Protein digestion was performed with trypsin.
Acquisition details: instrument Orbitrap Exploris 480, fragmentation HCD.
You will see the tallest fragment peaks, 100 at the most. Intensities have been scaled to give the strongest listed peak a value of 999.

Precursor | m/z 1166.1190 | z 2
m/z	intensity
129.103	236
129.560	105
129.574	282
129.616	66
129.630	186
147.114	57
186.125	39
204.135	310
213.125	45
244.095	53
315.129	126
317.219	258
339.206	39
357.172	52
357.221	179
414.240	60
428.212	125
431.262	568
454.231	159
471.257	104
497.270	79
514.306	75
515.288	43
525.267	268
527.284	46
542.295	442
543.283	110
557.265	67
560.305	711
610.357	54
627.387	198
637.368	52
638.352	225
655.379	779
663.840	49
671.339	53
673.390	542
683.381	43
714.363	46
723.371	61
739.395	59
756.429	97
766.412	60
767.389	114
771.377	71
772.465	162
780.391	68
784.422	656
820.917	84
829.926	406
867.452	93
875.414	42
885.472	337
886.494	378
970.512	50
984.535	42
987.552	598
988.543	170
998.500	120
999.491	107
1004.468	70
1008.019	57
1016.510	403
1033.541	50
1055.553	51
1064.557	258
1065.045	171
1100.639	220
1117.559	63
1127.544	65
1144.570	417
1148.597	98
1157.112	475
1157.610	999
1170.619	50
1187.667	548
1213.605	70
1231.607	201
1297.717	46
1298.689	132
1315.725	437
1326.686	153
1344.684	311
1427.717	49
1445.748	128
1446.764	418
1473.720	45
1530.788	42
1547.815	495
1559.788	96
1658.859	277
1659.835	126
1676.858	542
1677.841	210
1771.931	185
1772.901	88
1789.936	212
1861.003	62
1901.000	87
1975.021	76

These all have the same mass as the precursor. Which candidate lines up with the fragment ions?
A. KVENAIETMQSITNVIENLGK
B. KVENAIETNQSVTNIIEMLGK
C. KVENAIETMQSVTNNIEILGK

A (KVENAIETMQSITNVIENLGK).

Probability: 99%
Peak labels: 129.103 = y1-H2O, 147.114 = y1, 186.125 = y2-H2O, 204.135 = y2, 244.095 = int EN, 315.129 = int ENA, 317.219 = y3, 339.206 = b3-H2O, 414.240 = y4-NH3, 428.212 = int ENAI, 431.262 = y4, 454.231 = b4-NH3, 471.257 = b4, 525.267 = b5-NH3, 542.295 = b5, 543.283 = y5-NH3, 560.305 = y5, 627.387 = a6, 637.368 = b6-H2O, 638.352 = b6-NH3, 655.379 = b6, 663.840 = b12-H2O 2+, 673.390 = y6, 714.363 = b13-H2O 2+, 723.371 = b13 2+, 756.429 = a7, 766.412 = b7-H2O, 767.389 = b7-NH3, 772.465 = y7, 780.391 = b14 2+, 784.422 = b7, 820.917 = b15-H2O 2+, 829.926 = b15 2+, 867.452 = b8-H2O, 885.472 = b8, 886.494 = y8, 987.552 = y9, 998.500 = b9-H2O, 999.491 = b9-NH3, 1008.019 = b18 2+, 1016.510 = b9, 1055.553 = b19-H2O 2+, 1064.557 = b19 2+, 1100.639 = y10, 1127.544 = b10-NH3, 1144.570 = b10, 1157.112 = p-H2O 2+, 1157.610 = p-NH3 2+, 1187.667 = y11, 1213.605 = b11-H2O, 1231.607 = b11, 1297.717 = y12-H2O, 1298.689 = y12-NH3, 1315.725 = y12, 1326.686 = b12-H2O, 1344.684 = b12, 1427.717 = b13-H2O, 1445.748 = b13, 1446.764 = y13, 1530.788 = y14-NH3, 1547.815 = y14, 1559.788 = b14, 1658.859 = b15, 1659.835 = y15-NH3, 1676.858 = y15, 1771.931 = b16, 1772.901 = y16-NH3, 1789.936 = y16, 1975.021 = y18